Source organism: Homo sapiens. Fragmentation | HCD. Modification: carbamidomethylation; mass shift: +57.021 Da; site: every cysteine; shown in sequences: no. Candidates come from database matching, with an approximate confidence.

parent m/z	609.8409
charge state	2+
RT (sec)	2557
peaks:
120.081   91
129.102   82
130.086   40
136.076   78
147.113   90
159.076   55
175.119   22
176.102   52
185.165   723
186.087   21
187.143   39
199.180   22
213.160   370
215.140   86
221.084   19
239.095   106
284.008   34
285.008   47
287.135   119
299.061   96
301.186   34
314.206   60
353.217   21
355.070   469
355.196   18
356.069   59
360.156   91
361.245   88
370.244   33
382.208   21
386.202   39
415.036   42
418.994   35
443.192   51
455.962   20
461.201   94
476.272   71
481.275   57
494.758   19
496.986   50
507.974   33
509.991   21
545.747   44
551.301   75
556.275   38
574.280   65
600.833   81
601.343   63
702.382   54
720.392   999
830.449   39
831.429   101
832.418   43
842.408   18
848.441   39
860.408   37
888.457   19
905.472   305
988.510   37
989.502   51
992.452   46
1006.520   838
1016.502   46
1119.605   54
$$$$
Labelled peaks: y1 = 147.113, y3 = 361.245, y4 = 476.272, y6 = 720.392, y8 = 905.472, y9 = 1006.520, y10 = 1119.605, b2 = 213.160, b3 = 314.206, y1-18 = 129.102, y1-17 = 130.086, y6-18 = 702.382, y7-17 = 831.429, y9-18 = 988.510, y9-17 = 989.502, y9-18^2 = 494.758, y10-18^2 = 551.301, b4-18 = 353.217, b5-18 = 481.275, a2 = 185.165, p-18^2 = 600.833, TG internal = 159.076, GQ internal = 186.087, LT-28 internal = 187.143, LT internal = 215.140, TGQ internal = 287.135, PFD internal = 360.156, PFDT internal = 461.201, imm(F) = 120.081
First choice: VLTGQPFDTIK - 0.99
Modified residues: none | Chemical formula: C56H91N13O17 | Precursor error: +1.4 ppm | Matched intensity: 72% | Bonds covered: 7 of 10 | Protein match: Mitochondrial ornithine transporter 2 (SLC25A2, Q9BXI2) | Taxon: Homo sapiens | Neutral mass: 1217.667 Da | Residues the ladder does not order: G4-Q5, P6-F7, T9-I10